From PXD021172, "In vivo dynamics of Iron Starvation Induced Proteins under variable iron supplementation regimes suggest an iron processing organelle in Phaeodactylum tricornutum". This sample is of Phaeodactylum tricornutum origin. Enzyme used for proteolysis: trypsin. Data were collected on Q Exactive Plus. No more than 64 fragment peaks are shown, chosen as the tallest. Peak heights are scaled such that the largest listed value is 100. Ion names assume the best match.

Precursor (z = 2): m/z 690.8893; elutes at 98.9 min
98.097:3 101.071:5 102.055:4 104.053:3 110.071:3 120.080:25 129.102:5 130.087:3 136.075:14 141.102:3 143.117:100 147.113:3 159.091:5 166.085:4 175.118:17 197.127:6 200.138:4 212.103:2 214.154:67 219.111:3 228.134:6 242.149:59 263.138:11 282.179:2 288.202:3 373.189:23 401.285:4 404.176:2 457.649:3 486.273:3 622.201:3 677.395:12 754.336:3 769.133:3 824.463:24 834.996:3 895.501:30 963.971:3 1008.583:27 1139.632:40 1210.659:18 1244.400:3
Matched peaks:
175.12	y1 +R
288.20	y2 +L
401.29	y3 +L
677.40	y5 +FE
824.46	y6 +F
895.50	y7 +A
1008.58	y8 +L
1139.63	y9 +M
1210.66	y10 +A
242.15	b2 +[Carbamidomethyl]-LA
373.19	b3 +M
486.27	b4 +L
143.12	a1
214.15	a2
219.11	int. AF
102.06	Imm-E
104.05	Imm-M
120.08	Imm-F
Best match: [Carbamidomethyl]-LAMLAFFELLR (confidence 80%)
Neutral mass: 1379.764 Da